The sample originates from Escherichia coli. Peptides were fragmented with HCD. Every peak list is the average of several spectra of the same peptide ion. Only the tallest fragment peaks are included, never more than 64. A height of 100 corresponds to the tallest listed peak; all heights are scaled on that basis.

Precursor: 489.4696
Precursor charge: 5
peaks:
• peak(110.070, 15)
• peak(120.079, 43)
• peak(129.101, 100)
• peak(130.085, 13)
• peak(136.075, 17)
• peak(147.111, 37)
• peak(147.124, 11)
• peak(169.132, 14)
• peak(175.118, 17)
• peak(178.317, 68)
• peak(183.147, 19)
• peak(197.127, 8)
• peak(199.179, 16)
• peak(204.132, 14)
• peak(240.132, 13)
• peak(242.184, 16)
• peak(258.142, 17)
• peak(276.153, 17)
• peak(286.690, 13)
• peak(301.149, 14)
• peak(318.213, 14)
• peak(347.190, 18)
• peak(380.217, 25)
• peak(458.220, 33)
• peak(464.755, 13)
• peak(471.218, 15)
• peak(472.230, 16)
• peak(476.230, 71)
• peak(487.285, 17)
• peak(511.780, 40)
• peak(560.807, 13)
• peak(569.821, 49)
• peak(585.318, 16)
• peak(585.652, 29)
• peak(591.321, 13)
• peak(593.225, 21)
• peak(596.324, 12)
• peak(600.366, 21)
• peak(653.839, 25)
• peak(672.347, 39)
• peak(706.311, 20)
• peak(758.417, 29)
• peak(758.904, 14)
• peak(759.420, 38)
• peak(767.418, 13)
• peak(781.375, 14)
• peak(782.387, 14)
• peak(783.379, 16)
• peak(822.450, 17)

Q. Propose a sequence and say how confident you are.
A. LKGSTLLGHDPADPLKQPVEAEK
Estimated confidence: firm, 99%

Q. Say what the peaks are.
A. immonium H at 110.070, y1-H2O at 129.101, y1-NH3 at 130.085, y1 at 147.111, int(PV-CO) at 169.132, int(PV) at 197.127, b2 at 242.184, y2-H2O at 258.142, y2 at 276.153, y3 at 347.190, y10+++ at 380.217, y4-H2O at 458.220, y8++ at 464.755, y4 at 476.230, b5 at 487.285, b10++ at 511.780, y10++ at 569.821, b17+++ at 591.321, b6 at 600.366, y12-H2O++ at 653.839, y6 at 672.347, y7-NH3 at 783.379, b16++ at 822.450

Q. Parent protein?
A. Protein YhjJ (yhjJ, P37648), residues 182 to 204.

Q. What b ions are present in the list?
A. b2, b5, b6, b10, b16 and b17.

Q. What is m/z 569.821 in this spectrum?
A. m/z 569.821 is assigned as y10++, that is, the last 10 residues (PLKQPVEAEK), charge 2+.

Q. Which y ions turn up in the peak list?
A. y1, y2, y3, y4, y6, y8 and y10.